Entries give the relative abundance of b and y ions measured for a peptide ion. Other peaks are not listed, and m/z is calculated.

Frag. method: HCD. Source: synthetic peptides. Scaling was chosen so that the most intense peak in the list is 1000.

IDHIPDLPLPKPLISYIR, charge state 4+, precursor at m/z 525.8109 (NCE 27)
    648.906 : 1000 (y11^2+)
    543.837 : 800 (y9^2+)
    691.341 : 530 (b6)
    861.519 : 520 (y7)
    432.939 : 430 (y11^3+)
    804.425 : 410 (b7)
    538.298 : 360 (y4)
    479.261 : 320 (b4)
    451.243 : 210 (b8^2+)
    366.177 : 190 (b3)
    346.174 : 180 (b6^2+)
    600.379 : 140 (y10^2+)
    725.427 : 120 (b13^2+)
    431.263 : 110 (y7^2+)
    1086.667 : 100 (y9)
    402.716 : 80 (b7^2+)
    288.203 : 70 (y2)
    651.382 : 70 (y5)
    1014.562 : 60 (b9)
    269.653 : 50 (y4^2+)
    495.311 : 50 (y8^2+)
    175.119 : 20 (y1)
    362.894 : 20 (y9^3+)
    576.314 : 20 (b5)
    705.448 : 20 (y12^2+)
    781.969 : 20 (b14^2+)
    470.634 : 10 (y12^3+)
    507.785 : 10 (b9^2+)
    811.487 : 10 (y14^2+)

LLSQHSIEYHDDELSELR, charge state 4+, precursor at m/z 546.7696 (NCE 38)
    976.458 : 1000 (y8)
    504.278 : 770 (y4)
    175.119 : 750 (y1)
    861.431 : 660 (y7)
    288.203 : 580 (y2)
    557.262 : 550 (y9^2+)
    746.404 : 510 (y6)
    617.362 : 410 (y5)
    1113.517 : 370 (y9)
    803.373 : 310 (y13^2+)
    227.175 : 240 (b2)
    581.604 : 230 (y14^3+)
    638.794 : 210 (y10^2+)
    417.246 : 200 (y3)
    871.903 : 200 (y14^2+)
    1276.580 : 180 (y10)
    759.857 : 120 (y12^2+)
    703.315 : 110 (y11^2+)
    1405.623 : 60 (y11)
    719.833 : 40 (b12^2+)

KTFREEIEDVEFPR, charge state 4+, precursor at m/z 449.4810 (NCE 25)
    574.783 : 1000 (b9^2+)
    419.240 : 390 (y3)
    624.317 : 370 (b10^2+)
    548.283 : 320 (y4)
    272.172 : 240 (y2)
    688.838 : 170 (b11^2+)
    517.269 : 90 (b8^2+)
    452.748 : 70 (b7^2+)
    175.119 : 50 (y1)
    210.124 : 40 (y3^2+)
    136.589 : 30 (y2^2+)
    274.645 : 10 (y4^2+)